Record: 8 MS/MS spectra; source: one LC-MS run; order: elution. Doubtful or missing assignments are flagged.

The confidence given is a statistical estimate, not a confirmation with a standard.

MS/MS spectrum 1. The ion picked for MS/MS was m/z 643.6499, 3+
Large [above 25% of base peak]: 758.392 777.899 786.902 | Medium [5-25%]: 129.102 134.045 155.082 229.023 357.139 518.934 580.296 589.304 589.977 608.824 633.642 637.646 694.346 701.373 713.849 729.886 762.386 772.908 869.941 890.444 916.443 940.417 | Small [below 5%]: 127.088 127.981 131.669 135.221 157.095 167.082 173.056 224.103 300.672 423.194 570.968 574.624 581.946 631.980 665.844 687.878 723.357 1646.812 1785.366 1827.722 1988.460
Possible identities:
1) KGPGPGGPGGAGVARGGAGGGPS[-18.0106]GD [uncertain]
Peaks accounted for: [(129.102, "internal-GV-CO"), (134.045, "y1"), (155.082, "internal-GP"), (157.095, "internal-GV"), (167.082, "internal-PS[-18.0106]"), (173.056, "y2-H2O"), (224.103, "internal-GPS[-18.0106]"), (357.139, "y4"), (423.194, "internal-PGGPGG"), (608.824, "b15++"), (637.646, "precursor-H2O+++"), (665.844, "b17++"), (701.373, "b18++"), (729.886, "b19++"), (758.392, "b20++"), (762.386, "b10"), (777.899, "b21-H2O++"), (786.902, "b21++"), (869.941, "b23++"), (890.444, "b12"), (940.417, "y12")]

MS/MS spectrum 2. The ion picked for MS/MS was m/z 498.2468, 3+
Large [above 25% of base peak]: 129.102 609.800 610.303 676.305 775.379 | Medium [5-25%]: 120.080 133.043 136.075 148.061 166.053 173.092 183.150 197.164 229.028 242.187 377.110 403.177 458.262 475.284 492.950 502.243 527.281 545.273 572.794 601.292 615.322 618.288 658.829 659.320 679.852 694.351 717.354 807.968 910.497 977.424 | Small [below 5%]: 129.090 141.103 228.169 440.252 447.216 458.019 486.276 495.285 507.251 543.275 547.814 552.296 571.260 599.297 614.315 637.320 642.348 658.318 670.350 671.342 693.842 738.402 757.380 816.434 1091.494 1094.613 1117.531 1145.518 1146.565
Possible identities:
1) KLTDC[+57.0215]VVMRDPAS picked at isotope +1 [secure]
Peaks accounted for: [(133.043, "imm C(cam)"), (242.187, "b2"), (377.110, "internal-TDC[+57.0215]"), (403.177, "internal-MRD"), (440.252, "b4-H2O"), (458.262, "b4"), (502.243, "internal-VMRD"), (543.275, "b9-H2O++"), (545.273, "y5"), (552.296, "b9++"), (601.292, "b10-NH3++"), (609.800, "b10++"), (610.303, "b10++ 13C"), (618.288, "b5"), (658.318, "b11++"), (676.305, "y6"), (693.842, "b12++"), (717.354, "b6"), (757.380, "y7-H2O"), (775.379, "y7"), (816.434, "b7")]

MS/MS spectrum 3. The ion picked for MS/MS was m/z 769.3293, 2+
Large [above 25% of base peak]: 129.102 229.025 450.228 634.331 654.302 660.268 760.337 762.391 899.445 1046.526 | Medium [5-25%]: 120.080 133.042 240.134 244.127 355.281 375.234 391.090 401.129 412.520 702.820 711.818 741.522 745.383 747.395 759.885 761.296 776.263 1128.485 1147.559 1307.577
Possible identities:
1) DDC[+57.0215]TFHQC[+57.0215]VRLS [secure]
Peaks accounted for: [(120.080, "imm F"), (133.042, "imm C(cam)"), (375.234, "y3"), (391.090, "b3"), (450.228, "y7++"), (634.331, "y5"), (654.302, "y10++"), (660.268, "b10++"), (702.820, "y11-H2O++"), (711.818, "y11++"), (760.337, "precursor-H2O++"), (762.391, "y6"), (776.263, "b6"), (899.445, "y7"), (1046.526, "y8"), (1147.559, "y9"), (1307.577, "y10")]

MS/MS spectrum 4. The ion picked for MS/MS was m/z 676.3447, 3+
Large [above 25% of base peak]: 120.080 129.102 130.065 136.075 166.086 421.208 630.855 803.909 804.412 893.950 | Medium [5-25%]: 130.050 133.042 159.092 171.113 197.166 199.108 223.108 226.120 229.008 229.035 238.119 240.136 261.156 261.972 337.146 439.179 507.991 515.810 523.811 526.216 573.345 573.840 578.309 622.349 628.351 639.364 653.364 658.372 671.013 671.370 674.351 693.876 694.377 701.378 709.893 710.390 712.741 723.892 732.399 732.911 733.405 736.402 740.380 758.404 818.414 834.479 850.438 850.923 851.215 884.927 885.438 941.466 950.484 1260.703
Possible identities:
1) KTK[+57.0215]RSIQFVDWC[+57.0215]PTGF [outside chance]
Peaks accounted for: [(120.080, "imm F"), (133.042, "imm C(cam)"), (159.092, "imm W"), (166.086, "y1"), (223.108, "y2"), (421.208, "y4"), (523.811, "b8++"), (573.345, "b9++"), (622.349, "b10-NH3++"), (630.855, "b10++"), (723.892, "b11++"), (803.909, "b12++"), (804.412, "b12++ 13C"), (893.950, "b14-H2O++"), (1260.703, "b10")]

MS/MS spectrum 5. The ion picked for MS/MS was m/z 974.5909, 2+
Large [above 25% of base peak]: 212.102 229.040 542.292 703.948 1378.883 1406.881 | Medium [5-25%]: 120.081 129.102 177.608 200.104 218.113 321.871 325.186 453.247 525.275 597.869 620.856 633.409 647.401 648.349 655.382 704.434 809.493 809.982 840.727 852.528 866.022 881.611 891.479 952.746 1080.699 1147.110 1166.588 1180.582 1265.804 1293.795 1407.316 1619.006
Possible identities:
1) KLLGRVTIAQGGVLPNIQA [probable]
Peaks accounted for: [(200.104, "y2-H2O"), (212.102, "internal-PN"), (218.113, "y2"), (325.186, "internal-LPN"), (453.247, "internal-PNIQ"), (542.292, "y5"), (597.869, "b12++"), (647.401, "b13++"), (655.382, "y6"), (703.948, "b14++"), (809.493, "b16++"), (1080.699, "b10"), (1265.804, "a13"), (1293.795, "b13"), (1378.883, "a14"), (1406.881, "b14")]

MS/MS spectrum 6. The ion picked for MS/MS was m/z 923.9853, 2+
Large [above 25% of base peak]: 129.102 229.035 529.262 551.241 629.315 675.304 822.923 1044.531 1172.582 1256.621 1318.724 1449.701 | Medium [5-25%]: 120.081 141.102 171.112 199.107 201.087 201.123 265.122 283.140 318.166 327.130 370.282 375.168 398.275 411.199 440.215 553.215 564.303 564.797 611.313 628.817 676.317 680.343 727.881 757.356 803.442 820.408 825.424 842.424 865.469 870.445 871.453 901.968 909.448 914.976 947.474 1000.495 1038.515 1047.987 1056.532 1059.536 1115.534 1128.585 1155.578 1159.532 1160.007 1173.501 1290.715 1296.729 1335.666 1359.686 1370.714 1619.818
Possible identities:
1) KVGINYQPPTVVPGGDLA with a sodium ion in place of a proton (+21.982 Da) (unlocalised) [uncertain]
Peaks accounted for: [(370.282, "a4"), (398.275, "b4"), (551.241, "y6"), (803.442, "b7"), (822.923, "b16++"), (870.445, "b17-H2O++"), (914.976, "precursor-H2O++"), (947.474, "y10"), (1044.531, "y11"), (1155.578, "y12-NH3"), (1172.582, "y12"), (1296.729, "b12"), (1335.666, "y13"), (1449.701, "y14"), (1619.818, "y16")]

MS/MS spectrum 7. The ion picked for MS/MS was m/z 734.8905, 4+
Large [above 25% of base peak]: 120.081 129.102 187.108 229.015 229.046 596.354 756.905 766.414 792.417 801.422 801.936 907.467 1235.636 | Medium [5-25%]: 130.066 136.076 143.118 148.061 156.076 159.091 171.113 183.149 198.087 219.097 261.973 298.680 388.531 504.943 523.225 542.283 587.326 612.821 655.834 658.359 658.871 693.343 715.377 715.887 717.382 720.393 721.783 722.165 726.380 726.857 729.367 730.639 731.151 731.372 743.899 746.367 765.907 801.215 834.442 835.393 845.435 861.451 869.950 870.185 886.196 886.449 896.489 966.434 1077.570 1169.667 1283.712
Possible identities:
1) KAAMPRIYELAAGGTAVGTGLNTRIGFAE picked at isotope +1 [probable]
Peaks accounted for: [(120.081, "imm F"), (136.076, "imm Y"), (148.061, "y1"), (219.097, "y2"), (587.326, "b10++"), (658.359, "b12++"), (715.377, "b14++"), (756.905, "b15-H2O++"), (765.907, "b15++"), (766.414, "b15++ 13C"), (792.417, "b16-H2O++"), (801.422, "b16++"), (845.435, "y25+++"), (907.467, "y8"), (1077.570, "y10"), (1235.636, "y12")]

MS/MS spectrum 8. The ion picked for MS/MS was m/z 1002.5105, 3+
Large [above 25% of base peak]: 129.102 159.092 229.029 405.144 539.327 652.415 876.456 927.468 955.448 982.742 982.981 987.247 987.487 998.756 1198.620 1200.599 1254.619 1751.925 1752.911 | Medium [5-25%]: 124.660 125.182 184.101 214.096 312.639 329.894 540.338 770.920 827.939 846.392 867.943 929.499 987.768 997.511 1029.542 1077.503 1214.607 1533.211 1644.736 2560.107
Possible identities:
1) KNSSYFVEWIPNN[+0.9840]VKTAVC[+57.0215]DIPPRGL [favoured]
2) KNSSYFVEWIPN[+0.9840]NVKTAVC[+57.0215]DIPPRGL [outside chance]
Localization is not certain.
Peaks accounted for for the leading candidate: [(159.092, "imm W"), (539.327, "y5"), (652.415, "y6"), (770.920, "y14++"), (827.939, "y15++"), (867.943, "y16-NH3++"), (876.456, "y16++"), (927.468, "y8"), (955.448, "b8"), (1198.620, "y11"), (1254.619, "b10"), (1751.925, "y16")]

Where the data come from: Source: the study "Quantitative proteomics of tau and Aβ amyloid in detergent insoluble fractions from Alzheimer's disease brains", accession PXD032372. Sample species: Homo sapiens. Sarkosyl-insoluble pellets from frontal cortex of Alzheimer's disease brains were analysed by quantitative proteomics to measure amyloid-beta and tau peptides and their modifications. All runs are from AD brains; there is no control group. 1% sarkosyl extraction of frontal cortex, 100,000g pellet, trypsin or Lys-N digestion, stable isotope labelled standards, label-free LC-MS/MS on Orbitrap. Sample details: material: frontal cortex; clinical group: Alzheimer's disease. Digestion of the proteins employed Lys-N. Measured on Orbitrap Eclipse (HCD).